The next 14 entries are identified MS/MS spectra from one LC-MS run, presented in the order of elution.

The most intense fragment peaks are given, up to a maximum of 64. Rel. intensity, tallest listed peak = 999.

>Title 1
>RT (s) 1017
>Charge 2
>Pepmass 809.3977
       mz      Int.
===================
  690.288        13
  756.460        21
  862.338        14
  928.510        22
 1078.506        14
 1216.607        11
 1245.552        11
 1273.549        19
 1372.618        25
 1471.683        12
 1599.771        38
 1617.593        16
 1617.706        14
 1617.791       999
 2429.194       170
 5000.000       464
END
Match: GKDTC[Carbamidomethyl]QGDSGGPLVVK
Confidence: high, 90%
PTMs: carbamidomethylation on C5 | Monoisotopic mass: 1616.7828 Da | Precursor error: -1.2 ppm
Peaks accounted for: 1617.791 is prec, 1372.618 is b14, 928.510 is y10, 756.460 is y8, 1273.549 is b13, 862.338 is b8, 690.288 is b6, 1471.683 is b15, 1216.607 is y12, 1245.552 is a13

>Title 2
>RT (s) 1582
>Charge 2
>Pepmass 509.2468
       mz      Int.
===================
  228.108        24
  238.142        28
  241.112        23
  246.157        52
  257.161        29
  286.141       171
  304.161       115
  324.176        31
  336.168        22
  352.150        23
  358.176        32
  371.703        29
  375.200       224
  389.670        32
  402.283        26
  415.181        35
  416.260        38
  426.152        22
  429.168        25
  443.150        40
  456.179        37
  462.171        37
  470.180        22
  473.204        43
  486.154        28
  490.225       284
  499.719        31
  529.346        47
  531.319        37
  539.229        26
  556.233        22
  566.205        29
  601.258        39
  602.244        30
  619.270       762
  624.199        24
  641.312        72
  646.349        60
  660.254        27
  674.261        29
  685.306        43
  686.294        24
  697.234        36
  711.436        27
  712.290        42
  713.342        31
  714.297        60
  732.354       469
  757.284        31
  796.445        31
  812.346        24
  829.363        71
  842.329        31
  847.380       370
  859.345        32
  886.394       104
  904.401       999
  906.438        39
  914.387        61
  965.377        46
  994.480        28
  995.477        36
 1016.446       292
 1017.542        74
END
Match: LGDLEDEAR
Confidence: very high, 99%
PTMs: none | Monoisotopic mass: 1016.4775 Da | Precursor error: +1.6 ppm
Peaks accounted for: 904.401 is y8, 619.270 is y5, 732.354 is y6, 847.380 is y7, 490.225 is y4, 375.200 is y3, 286.141 is b3, 886.394 is y8-H2O, 829.363 is y7-H2O, 246.157 is y2, 473.204 is y4-NH3, 601.258 is y5-H2O, 415.181 is int GDLE, 358.176 is y3-NH3, 602.244 is y5-NH3

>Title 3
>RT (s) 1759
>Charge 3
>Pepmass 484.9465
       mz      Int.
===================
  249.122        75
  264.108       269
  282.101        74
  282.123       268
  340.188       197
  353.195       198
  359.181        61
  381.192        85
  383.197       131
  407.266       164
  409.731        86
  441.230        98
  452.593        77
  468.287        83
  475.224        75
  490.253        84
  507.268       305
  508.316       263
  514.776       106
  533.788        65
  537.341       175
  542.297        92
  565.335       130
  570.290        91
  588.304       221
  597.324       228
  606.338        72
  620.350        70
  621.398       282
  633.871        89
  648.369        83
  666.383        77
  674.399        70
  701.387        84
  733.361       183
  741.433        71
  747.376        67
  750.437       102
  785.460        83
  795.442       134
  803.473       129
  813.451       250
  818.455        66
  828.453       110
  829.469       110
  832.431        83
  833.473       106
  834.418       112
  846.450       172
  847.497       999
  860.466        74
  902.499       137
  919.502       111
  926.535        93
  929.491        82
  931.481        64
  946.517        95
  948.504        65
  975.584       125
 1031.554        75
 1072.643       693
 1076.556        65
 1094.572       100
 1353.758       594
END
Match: VSGHPKPEITFLK
Confidence: very high, 99%
PTMs: none | Monoisotopic mass: 1451.8136 Da | Precursor error: +2.8 ppm
Peaks accounted for: 847.497 is y7, 1072.643 is y9, 1353.758 is y12, 621.398 is y5, 264.108 is int SGH-H2O, 282.123 is int SGH, 508.316 is y4, 597.324 is b11++, 588.304 is int PEITF, 353.195 is a4, 340.188 is int PEI, 407.266 is y3, 565.335 is int PKPEI, 975.584 is y8, 514.776 is b10-H2O++, 750.437 is y6, 633.871 is y11++, 381.192 is b4, 701.387 is int PEITFL, 832.431 is b8, 468.287 is int KPEI, 666.383 is int PKPEIT, 249.122 is int TF, 606.338 is b6

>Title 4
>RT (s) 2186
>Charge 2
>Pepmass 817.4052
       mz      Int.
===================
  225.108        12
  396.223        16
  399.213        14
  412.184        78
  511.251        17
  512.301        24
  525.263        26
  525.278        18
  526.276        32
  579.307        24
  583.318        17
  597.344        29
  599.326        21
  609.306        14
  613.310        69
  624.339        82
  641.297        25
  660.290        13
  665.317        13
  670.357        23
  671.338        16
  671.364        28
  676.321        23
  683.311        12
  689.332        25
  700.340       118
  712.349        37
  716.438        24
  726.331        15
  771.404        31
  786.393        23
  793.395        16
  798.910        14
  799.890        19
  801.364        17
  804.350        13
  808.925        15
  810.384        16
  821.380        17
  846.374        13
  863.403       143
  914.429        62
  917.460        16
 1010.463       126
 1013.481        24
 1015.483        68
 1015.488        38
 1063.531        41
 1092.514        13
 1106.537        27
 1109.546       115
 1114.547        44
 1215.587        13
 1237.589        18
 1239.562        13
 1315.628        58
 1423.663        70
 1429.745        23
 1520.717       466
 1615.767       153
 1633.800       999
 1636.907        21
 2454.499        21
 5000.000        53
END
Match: LPANEVFYSSHVDR
Confidence: very high, 99%
PTMs: none | Monoisotopic mass: 1632.7896 Da | Precursor error: +3.8 ppm
Peaks accounted for: 1633.800 is prec, 1520.717 is y13, 863.403 is y7, 1010.463 is y8, 700.340 is y6, 1109.546 is y9, 624.339 is b6, 412.184 is int PANE, 1423.663 is y12, 613.310 is y5, 526.276 is y4, 771.404 is b7, 525.263 is b5, 511.251 is int PANEV, 396.223 is b4, 846.374 is y7-NH3, 1092.514 is y9-NH3, 683.311 is y6-NH3

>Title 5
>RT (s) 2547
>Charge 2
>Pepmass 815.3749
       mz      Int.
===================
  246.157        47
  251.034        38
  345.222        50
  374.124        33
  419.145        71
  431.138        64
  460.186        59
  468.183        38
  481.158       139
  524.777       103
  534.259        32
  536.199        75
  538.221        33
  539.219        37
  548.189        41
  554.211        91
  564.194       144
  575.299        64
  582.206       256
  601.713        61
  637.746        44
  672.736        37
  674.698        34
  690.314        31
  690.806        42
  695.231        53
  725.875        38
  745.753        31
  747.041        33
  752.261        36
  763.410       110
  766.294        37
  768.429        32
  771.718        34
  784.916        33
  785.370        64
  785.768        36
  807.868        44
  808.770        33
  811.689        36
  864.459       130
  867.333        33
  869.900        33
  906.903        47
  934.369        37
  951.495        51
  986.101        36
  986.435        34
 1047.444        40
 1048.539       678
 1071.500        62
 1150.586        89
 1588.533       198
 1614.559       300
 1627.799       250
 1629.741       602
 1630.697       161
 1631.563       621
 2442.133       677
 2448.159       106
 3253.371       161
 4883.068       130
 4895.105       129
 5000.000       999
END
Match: YSDDTPSTGGEVVFR
Confidence: high, 90%
PTMs: none | Monoisotopic mass: 1628.7318 Da | Precursor error: +2.1 ppm
Peaks accounted for: 1048.539 is y10, 1629.741 is prec, 582.206 is b5, 564.194 is b5-H2O, 481.158 is b4, 864.459 is y8, 763.410 is y7, 524.777 is y10++, 554.211 is a5, 575.299 is y11++, 951.495 is y9, 766.294 is b7, 867.333 is b8, 690.314 is y13++

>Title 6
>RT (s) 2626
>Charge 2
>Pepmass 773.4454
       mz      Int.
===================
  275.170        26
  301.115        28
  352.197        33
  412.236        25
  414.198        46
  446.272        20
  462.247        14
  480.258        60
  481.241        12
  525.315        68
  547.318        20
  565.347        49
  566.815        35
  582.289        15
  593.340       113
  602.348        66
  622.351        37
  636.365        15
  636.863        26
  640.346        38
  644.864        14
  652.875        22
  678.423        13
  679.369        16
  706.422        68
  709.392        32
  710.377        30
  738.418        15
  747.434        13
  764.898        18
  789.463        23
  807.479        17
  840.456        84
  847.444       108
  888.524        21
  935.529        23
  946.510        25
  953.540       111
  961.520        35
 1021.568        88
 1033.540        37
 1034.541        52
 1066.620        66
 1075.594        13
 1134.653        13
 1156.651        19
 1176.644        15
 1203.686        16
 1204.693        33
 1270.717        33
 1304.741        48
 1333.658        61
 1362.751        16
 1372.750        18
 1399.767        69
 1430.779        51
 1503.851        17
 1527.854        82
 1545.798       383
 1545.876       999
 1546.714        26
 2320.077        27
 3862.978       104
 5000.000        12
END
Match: AGLTHLITVDLHQK
Confidence: very high, 99%
PTMs: none | Monoisotopic mass: 1544.8675 Da | Precursor error: +5.7 ppm
Peaks accounted for: 1545.876 is prec, 593.340 is b6, 953.540 is y8, 1021.568 is b10, 840.456 is y7, 1399.767 is b13, 525.315 is y4, 706.422 is b7, 1066.620 is y9, 602.348 is y10++, 480.258 is b5, 565.347 is a6, 1304.741 is y11, 640.346 is y5, 352.197 is int LTH, 275.170 is y2, 412.236 is y3, 789.463 is b8-H2O, 935.529 is y8-H2O, 652.875 is y11++, 888.524 is b9-H2O, 807.479 is b8, 1203.686 is y10, 636.365 is b12++, 462.247 is b5-H2O, 1134.653 is b11

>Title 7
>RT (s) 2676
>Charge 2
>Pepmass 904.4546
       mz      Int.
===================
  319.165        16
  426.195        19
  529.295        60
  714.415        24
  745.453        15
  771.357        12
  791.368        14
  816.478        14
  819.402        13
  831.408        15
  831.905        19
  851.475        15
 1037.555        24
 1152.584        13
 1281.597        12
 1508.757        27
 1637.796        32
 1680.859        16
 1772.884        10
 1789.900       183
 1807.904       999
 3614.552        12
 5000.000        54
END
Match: GIENELDWHGKPLGDK
Confidence: very high, 99%
PTMs: none | Monoisotopic mass: 1806.8901 Da | Precursor error: +2.5 ppm
Peaks accounted for: 1807.904 is prec, 529.295 is y5, 1637.796 is y14, 1508.757 is y13, 714.415 is y7, 1037.555 is y9, 831.905 is b15++ 13C, 319.165 is y3, 831.408 is b15++, 851.475 is y8, 1152.584 is y10, 819.402 is y14++, 771.357 is b7

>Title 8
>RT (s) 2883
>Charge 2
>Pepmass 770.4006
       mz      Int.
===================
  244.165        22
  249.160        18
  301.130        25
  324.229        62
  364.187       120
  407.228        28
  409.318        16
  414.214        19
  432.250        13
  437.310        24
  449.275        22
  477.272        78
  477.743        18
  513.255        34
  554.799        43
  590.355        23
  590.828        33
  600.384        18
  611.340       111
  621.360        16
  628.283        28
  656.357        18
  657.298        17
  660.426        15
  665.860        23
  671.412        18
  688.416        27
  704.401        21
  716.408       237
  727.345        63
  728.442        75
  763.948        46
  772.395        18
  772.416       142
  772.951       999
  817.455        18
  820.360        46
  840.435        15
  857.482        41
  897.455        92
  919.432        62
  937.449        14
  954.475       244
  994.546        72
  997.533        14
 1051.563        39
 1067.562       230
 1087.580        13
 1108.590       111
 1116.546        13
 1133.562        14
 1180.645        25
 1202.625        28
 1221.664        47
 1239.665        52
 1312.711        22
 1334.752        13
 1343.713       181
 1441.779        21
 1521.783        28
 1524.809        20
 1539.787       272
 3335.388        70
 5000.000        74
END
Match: HYIENYVLTYPK
Confidence: high, 90%
PTMs: none | Monoisotopic mass: 1538.7769 Da | Precursor error: +6.3 ppm
Peaks accounted for: 1539.787 is prec, 919.432 is b7, 1239.665 is y10, 820.360 is b6, 407.228 is y3, 301.130 is b2, 244.165 is y2, 414.214 is b3, 657.298 is b5, 621.360 is y5, 997.533 is y8, 1133.562 is b9, 1116.546 is b9-NH3

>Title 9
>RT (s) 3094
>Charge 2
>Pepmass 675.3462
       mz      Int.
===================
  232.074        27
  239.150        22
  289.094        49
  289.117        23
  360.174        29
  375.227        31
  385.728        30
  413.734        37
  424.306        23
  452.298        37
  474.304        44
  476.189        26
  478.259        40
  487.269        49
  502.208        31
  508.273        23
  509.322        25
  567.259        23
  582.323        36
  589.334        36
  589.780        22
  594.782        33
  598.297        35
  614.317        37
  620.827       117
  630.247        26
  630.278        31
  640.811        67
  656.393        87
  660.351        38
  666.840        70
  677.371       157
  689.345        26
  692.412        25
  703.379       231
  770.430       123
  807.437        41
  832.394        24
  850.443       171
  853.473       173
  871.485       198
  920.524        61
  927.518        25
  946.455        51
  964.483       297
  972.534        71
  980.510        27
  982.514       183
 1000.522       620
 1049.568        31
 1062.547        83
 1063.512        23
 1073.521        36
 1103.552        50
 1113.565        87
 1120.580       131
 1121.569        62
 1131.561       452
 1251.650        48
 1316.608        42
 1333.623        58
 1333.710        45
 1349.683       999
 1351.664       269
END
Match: VRPVGFNTEMLS
Confidence: very high, 99%
PTMs: none | Monoisotopic mass: 1348.6809 Da | Precursor error: -2.3 ppm
Peaks accounted for: 1349.683 is prec, 1000.522 is b9, 1131.561 is b10, 871.485 is b8, 982.514 is b9-H2O, 853.473 is b8-H2O, 770.430 is b7, 656.393 is b6, 1113.565 is b10-H2O, 972.534 is a9, 666.840 is prec-NH3++, 452.298 is b4, 614.317 is b11-NH3++, 509.322 is b5, 424.306 is a4, 239.150 is b2-NH3

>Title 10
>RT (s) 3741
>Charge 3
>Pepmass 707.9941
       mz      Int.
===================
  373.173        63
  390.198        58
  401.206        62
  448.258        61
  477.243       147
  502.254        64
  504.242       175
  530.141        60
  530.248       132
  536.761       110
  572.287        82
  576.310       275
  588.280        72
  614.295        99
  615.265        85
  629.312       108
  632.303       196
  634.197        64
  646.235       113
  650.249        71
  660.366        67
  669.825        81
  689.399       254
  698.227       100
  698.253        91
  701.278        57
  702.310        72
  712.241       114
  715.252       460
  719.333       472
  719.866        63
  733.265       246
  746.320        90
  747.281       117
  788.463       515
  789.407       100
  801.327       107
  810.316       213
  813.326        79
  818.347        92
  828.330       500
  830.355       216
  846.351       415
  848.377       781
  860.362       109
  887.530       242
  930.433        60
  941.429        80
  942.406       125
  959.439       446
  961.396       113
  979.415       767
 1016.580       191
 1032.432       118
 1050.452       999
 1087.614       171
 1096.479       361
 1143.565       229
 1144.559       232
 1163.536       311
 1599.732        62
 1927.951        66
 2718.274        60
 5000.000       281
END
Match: VNDDSDSIIIAMESQNQDK
Confidence: very high, 99%
PTMs: none | Monoisotopic mass: 2120.9532 Da | Precursor error: +3.4 ppm
Peaks accounted for: 1050.452 is y9, 848.377 is y7, 979.415 is y8, 828.330 is b8-H2O, 719.333 is y6, 715.252 is b7-H2O, 959.439 is b9, 846.351 is b8, 1163.536 is y10, 733.265 is b7, 1144.559 is b11 13C, 1143.565 is b11, 830.355 is y7-H2O, 632.303 is y5, 504.242 is y4, 942.406 is b9-NH3, 1032.432 is y9-H2O, 961.396 is y8-H2O, 646.235 is b6, 614.295 is y5-H2O, 615.265 is y5-NH3, 941.429 is b9-H2O, 702.310 is prec-NH3+++, 373.173 is y3-NH3, 390.198 is y3
Probably co-isolated: TDIAEVVLVGGSTR, charge 2, m/z 708.89; its peaks: 401.206 is b4, 477.243 is y5, 530.248 is b5, 576.310 is y6, 629.312 is b6, 689.399 is y7, 788.463 is y8, 887.530 is y9, 1016.580 is y10, 1087.614 is y11

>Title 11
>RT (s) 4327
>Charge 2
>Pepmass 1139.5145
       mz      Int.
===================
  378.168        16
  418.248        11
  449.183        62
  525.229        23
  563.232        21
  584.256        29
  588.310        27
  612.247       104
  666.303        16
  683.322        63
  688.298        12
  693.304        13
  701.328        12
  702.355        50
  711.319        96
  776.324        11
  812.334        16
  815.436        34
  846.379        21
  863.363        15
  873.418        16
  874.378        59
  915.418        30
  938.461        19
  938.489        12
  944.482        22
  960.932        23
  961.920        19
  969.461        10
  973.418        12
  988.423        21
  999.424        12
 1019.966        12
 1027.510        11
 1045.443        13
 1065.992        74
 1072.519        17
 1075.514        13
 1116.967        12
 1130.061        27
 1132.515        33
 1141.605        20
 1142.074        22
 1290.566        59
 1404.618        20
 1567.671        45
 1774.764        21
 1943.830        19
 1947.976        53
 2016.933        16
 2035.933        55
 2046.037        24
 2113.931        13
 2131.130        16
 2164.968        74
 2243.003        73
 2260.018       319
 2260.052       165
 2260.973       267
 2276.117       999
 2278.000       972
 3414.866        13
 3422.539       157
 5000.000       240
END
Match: FWDYVYNGC[Carbamidomethyl]EELNNGIER
Confidence: high, 90%
PTMs: carbamidomethylation on C9 | Monoisotopic mass: 2276.9797 Da | Precursor error: +15.3 ppm | From protein: Uncharacterized protein (EDS130_LOCUS44069, A0A815UQB6)
Peaks accounted for: 2278.000 is prec, 612.247 is b4, 711.319 is b5, 683.322 is a5, 449.183 is b3, 1290.566 is y11, 874.378 is b6, 702.355 is y6, 1567.671 is y13, 815.436 is y7, 915.418 is y15++, 584.256 is a4, 588.310 is y5, 944.482 is y8, 846.379 is a6, 988.423 is b7, 1404.618 is y12, 1045.443 is b8, 693.304 is b5-H2O

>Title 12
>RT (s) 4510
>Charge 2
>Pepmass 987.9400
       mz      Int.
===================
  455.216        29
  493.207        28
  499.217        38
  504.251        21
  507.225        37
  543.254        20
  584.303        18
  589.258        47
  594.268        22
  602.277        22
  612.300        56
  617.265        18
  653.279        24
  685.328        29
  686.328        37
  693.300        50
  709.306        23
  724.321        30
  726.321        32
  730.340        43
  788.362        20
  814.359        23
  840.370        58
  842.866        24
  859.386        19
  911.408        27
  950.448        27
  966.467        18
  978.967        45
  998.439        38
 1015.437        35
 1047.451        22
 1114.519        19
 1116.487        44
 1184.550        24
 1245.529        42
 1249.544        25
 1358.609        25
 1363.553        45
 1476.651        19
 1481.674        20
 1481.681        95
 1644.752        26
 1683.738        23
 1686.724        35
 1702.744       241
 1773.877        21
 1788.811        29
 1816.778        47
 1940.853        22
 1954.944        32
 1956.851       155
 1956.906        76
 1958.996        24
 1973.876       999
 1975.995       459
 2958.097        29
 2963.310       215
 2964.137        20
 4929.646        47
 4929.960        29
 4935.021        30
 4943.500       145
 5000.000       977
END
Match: GTNPEIDSYSAFWDNMK
Confidence: high, 90%
PTMs: none | Monoisotopic mass: 1973.8465 Da | Precursor error: +9.6 ppm
Peaks accounted for: 1702.744 is y14, 840.370 is y6, 612.300 is b6, 693.300 is y5, 1816.778 is y15, 1363.553 is y11, 499.217 is b5, 998.439 is y8, 507.225 is y4, 911.408 is y7, 842.866 is y14-H2O++, 814.359 is b8, 709.306 is b7-H2O, 1476.651 is y12, 584.303 is a6

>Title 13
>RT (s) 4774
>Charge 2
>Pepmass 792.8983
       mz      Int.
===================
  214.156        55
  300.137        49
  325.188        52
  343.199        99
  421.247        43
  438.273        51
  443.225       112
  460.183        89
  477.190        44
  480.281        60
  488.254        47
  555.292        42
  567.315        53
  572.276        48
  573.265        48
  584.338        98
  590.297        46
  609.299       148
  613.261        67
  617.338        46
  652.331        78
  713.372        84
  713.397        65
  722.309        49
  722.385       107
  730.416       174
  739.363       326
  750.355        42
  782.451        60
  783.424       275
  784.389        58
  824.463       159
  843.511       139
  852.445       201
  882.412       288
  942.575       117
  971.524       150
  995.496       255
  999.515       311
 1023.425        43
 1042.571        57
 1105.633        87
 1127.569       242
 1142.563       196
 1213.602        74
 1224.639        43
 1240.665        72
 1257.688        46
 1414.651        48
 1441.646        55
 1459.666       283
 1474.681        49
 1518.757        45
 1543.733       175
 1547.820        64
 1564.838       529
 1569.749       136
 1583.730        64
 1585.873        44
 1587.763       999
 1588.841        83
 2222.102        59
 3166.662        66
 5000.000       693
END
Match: SGLNAFLC[Carbamidomethyl]IGDVYR
Confidence: high, 90%
PTMs: carbamidomethylation on C8 | Monoisotopic mass: 1583.7766 Da | Precursor error: +3.4 ppm
Peaks accounted for: 882.412 is y7, 995.496 is y8, 1142.563 is y9, 609.299 is y5, 443.225 is b5, 722.385 is y6, 1213.602 is y10, 784.389 is prec-NH3++, 573.265 is b6-NH3, 572.276 is b6-H2O, 590.297 is b6

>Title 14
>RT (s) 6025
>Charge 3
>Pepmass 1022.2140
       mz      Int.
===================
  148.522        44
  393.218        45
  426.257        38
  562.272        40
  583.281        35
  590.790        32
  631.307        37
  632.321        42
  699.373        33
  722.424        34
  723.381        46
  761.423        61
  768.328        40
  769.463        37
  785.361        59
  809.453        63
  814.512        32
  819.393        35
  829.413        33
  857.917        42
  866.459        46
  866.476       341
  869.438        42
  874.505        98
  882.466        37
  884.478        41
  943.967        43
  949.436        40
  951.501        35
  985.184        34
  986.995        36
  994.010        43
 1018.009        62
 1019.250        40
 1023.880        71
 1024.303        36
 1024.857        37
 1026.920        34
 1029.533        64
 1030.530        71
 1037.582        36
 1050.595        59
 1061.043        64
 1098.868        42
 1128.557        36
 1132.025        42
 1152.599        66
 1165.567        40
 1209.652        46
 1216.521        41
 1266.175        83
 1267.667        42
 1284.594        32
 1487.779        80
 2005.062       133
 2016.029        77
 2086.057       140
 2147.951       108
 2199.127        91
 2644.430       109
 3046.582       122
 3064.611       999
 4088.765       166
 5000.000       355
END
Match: ISGYLNLIADGLHNFTDGLAIGSTYLLGR
Confidence: high, 90%
PTMs: none | Monoisotopic mass: 3063.6029 Da | Precursor error: +5.6 ppm
Peaks accounted for: 3064.611 is prec, 866.476 is y8, 2086.057 is b20, 2005.062 is y19, 2644.430 is y25, 874.505 is b8, 2199.127 is b21, 1266.175 is y24++, 1152.599 is y22++, 809.453 is y7, 761.423 is b7, 1050.595 is y10, 994.010 is y19-H2O++, 631.307 is b6-NH3, 722.424 is y6

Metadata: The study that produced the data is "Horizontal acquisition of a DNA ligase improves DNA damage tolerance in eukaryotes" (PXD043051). Biological source: Adineta vaga. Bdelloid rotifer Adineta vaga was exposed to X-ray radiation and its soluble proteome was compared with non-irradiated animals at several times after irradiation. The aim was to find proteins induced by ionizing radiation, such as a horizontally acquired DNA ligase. Conditions of this sample: material: whole animal soluble protein extract. Proteolysis was carried out with trypsin. These spectra were measured on timsTOF Pro.